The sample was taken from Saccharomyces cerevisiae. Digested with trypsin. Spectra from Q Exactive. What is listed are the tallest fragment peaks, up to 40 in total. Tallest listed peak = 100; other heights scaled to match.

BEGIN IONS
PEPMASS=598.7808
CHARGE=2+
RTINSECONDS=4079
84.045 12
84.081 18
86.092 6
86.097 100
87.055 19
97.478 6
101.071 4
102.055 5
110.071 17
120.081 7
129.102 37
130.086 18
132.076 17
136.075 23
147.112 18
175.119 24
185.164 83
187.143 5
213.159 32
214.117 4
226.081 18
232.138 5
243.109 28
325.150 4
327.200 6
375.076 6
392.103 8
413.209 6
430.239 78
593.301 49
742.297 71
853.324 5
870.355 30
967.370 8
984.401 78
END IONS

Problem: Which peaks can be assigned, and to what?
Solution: 84.05 [imm Q-NH3], 86.10 [imm L/I], 87.06 [imm N], 101.07 [imm Q], 136.08 [imm Y], 175.12 [y(1)], 185.16 [a(2)], 213.16 [b(2)], 214.12 [internal VN], 232.14 [y(2)], 243.11 [internal NQ], 327.20 [b(3)], 392.10 [internal NQC(mmts)], 413.21 [y(4)-NH3], 430.24 [y(4)], 593.30 [y(5)], 742.30 [y(6)], 853.32 [y(7)-NH3], 870.36 [y(7)], 967.37 [y(8)-NH3], 984.40 [y(8)]

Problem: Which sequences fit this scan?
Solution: LVNQC(mmts)YPTGR - 99%

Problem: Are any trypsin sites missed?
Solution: None were missed.

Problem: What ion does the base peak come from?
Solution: m/z 86.097, ion imm L/I, the immonium ion of leucine or isoleucine.

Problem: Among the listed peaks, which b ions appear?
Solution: b2 and b3.